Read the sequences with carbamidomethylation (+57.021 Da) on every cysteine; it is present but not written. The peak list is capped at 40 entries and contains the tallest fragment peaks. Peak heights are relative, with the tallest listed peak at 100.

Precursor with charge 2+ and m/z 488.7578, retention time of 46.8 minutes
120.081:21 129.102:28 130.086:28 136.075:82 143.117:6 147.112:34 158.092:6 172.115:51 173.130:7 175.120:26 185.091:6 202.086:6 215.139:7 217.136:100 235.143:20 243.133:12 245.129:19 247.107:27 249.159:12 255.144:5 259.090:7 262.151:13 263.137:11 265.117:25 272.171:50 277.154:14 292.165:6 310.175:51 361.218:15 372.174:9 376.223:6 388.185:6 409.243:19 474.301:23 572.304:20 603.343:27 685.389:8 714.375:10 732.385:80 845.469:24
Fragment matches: {"y1 +R": 175.120, "y2 +S": 262.151, "y3 +V": 361.218, "y4 +L": 474.301, "y5 +E": 603.343, "y6 +E": 732.385, "y7 +L": 845.469, "b2 +ML": 245.129, "y1-17": 158.092, "y6-18": 714.375, "a2": 217.136, "internal-LEE": 372.174}
Top candidate: MLEELVSR, probability 0.99
Modifications: none
Chemical formula: C41H73N11O14S
Calculated mass: 975.5059 Da
Bond coverage: 7 of 7
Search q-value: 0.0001
Protein match: TBC1 domain family member 22A (Tbc1d22a, Q8R5A6)
Position in protein: 390-397
Precursor neutral mass: 975.501 Da
Residues the ladder does not order: none

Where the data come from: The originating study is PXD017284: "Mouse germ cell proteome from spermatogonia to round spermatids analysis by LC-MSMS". The sample derives from Mus musculus. Conditions of this sample: material: male germ cells; fraction: fraction 2. Cleaved with trypsin. How were the spectra acquired? On Q Exactive HF, using HCD.